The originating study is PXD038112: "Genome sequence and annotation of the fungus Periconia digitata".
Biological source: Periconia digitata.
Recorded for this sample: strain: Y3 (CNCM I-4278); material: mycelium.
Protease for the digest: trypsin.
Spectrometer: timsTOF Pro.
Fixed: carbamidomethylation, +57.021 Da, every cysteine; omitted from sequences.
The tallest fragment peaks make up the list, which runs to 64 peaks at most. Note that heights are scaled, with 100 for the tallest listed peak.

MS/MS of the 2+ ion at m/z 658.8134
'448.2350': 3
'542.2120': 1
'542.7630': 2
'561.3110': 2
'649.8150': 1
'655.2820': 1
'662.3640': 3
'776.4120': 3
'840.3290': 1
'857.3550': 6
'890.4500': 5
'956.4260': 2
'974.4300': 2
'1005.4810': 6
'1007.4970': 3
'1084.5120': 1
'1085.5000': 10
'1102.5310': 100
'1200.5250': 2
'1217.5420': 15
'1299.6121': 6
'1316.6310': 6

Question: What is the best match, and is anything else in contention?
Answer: VDPDNNTISDVK
ID confidence: near certain

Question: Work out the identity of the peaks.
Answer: 448.2350: y4; 542.7630: y10-H2O++; 561.3110: y5; 649.8150: prec-H2O++; 662.3640: y6; 776.4120: y7; 890.4500: y8; 956.4260: b9; 1005.4810: y9; 1084.5120: y10-H2O; 1085.5000: y10-NH3; 1102.5310: y10; 1200.5250: y11-NH3; 1217.5420: y11; 1316.6310: prec

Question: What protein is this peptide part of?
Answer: Iron-sulfur cluster assembly protein (PDIGIT_LOCUS8290, A0A9W4XRU2), residues 91 to 102.

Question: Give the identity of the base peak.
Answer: m/z 1102.5310 = y10; the last 10 residues (PDNNTISDVK), charge 1+.

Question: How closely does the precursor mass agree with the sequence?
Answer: Theoretical m/z = 658.8201, thus error = -10.1 ppm.